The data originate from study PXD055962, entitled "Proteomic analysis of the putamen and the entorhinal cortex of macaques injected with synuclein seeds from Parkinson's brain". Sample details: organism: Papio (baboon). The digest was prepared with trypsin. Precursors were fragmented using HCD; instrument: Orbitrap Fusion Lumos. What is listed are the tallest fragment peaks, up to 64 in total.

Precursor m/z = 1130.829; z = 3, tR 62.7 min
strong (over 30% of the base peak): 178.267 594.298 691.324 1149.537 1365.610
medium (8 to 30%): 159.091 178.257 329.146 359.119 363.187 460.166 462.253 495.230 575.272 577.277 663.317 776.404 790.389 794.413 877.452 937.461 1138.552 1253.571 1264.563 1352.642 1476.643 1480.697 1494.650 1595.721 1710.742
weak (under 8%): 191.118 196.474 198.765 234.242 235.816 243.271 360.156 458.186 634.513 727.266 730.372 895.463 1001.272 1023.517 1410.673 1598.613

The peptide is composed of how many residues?
Peptide length = 32 residues.

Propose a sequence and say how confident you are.
ASAGHAVSITQDDVGADDWETDPDFVNDVSEK (confidence 99%)

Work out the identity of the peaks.
immonium W 159.091
int(VND) 329.146
int(QDD) 359.119
int(PDF) 360.156
y3+ 363.187
int(QDDV) 458.186
int(TQDD) 460.166
y4+ 462.253
b6+ 495.230
y10++ 575.272
y5+ 577.277
b7+ 594.298
b8-H2O+ 663.317
y6+ 691.324
b9-H2O+ 776.404
y7+ 790.389
b9+ 794.413
b10-H2O+ 877.452
b10+ 895.463
y8+ 937.461
b11+ 1023.517
b12+ 1138.552
y10+ 1149.537
b13+ 1253.571
y11+ 1264.563
b14+ 1352.642
y12+ 1365.610
y13-H2O+ 1476.643
b16+ 1480.697
y13+ 1494.650
b17+ 1595.721
b18+ 1710.742

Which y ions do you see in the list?
y3, y4, y5, y6, y7, y8, y10, y11, y12 and y13.

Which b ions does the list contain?
b6, b7, b9, b10, b11, b12, b13, b14, b16, b17 and b18.

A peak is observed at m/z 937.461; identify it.
Identity of m/z 937.461: y8+ - the last 8 residues (FVNDVSEK), charge 1+.

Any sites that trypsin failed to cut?
The peptide contains none.